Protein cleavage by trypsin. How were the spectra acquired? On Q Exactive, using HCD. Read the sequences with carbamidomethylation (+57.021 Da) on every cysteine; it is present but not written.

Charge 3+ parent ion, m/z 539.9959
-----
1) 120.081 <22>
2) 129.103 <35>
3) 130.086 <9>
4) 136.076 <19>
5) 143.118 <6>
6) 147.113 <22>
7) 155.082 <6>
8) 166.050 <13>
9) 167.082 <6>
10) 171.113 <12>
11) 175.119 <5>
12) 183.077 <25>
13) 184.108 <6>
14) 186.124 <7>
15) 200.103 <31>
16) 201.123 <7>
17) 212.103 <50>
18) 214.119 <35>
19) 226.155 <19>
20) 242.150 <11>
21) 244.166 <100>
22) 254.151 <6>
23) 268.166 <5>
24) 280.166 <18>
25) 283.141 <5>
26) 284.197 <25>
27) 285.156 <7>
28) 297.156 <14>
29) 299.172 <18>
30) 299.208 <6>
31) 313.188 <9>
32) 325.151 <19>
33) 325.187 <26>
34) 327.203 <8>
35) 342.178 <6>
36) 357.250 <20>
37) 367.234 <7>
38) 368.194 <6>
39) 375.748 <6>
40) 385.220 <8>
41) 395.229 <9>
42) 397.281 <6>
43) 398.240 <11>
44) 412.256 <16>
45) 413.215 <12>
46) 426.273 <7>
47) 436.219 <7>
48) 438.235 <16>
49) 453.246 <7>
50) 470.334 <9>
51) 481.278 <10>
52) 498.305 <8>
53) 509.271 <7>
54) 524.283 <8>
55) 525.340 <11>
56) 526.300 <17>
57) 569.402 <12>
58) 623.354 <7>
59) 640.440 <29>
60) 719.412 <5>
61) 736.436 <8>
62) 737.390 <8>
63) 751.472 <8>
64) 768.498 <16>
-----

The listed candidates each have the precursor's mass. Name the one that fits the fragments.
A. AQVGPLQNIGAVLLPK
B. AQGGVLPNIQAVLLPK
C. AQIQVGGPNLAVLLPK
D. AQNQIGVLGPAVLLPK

AQGGVLPNIQAVLLPK, option B. Matched fragment ions of the b and y series: 9 for A, 12 for B, 8 for C and 7 for D.

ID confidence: very strong
Assignments: 147.113 -> y1+, 244.166 -> y2+, 357.250 -> y3+, 470.334 -> y4+, 569.402 -> y5+, 640.440 -> y6+, 768.498 -> y7+, 200.103 -> b2+, 413.215 -> b5+, 526.300 -> b6+, 623.354 -> b7+, 737.390 -> b8+, 129.103 -> y1-H2O+, 130.086 -> y1-NH3+, 226.155 -> y2-H2O+, 751.472 -> y7-NH3+, 183.077 -> b2-NH3+, 509.271 -> b6-NH3+, 385.220 -> a5+, 498.305 -> a6+, 214.119 -> int(GGV), 284.197 -> int(AVL), 299.172 -> int(QAV), 313.188 -> int(IQA), 325.187 -> int(LPN), 327.203 -> int(GGVL), 342.178 -> int(QGGV), 367.234 -> int(GVLP), 397.281 -> int(AVLL), 412.256 -> int(IQAV), 453.246 -> int(PNIQ), 524.283 -> int(PNIQA)